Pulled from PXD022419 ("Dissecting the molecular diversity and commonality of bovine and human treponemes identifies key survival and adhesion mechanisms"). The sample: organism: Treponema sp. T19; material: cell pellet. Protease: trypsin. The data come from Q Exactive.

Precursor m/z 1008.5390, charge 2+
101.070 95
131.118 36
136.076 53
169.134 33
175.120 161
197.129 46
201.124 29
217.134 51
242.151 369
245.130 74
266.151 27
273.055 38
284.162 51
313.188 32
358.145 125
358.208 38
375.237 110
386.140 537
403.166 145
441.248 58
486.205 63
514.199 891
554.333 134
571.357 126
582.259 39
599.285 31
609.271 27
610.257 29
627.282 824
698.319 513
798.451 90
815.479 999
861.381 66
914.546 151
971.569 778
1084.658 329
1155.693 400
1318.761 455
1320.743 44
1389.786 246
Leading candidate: C(pyrocam)ELQLAYAIGVPFPVSIR
Confidence: likely, 75%
Fragment ions: y7 815.479; b4 514.199; b5 627.282; y9 971.569; b3 386.140; b6 698.319; y12 1318.761; y11 1155.693; int. LQ 242.151; y10 1084.658; y13 1389.786; y1 175.120; y8 914.546; y5-NH3 554.333; y5 571.357; a3 358.145; y3 375.237; imm. Q 101.070; y7-NH3 798.451; int. PF 245.130; b7 861.381; a4 486.205; int. VPFP 441.248; imm. Y 136.076; int. PF-CO 217.134; int. PVS 284.162; int. VP 197.129; y3-NH3 358.208; b2 273.055; int. VP-CO 169.134; int. QLA 313.188; a5 599.285; b5-NH3 610.257; int. SI 201.124; int. PVS-H2O 266.151; b5-H2O 609.271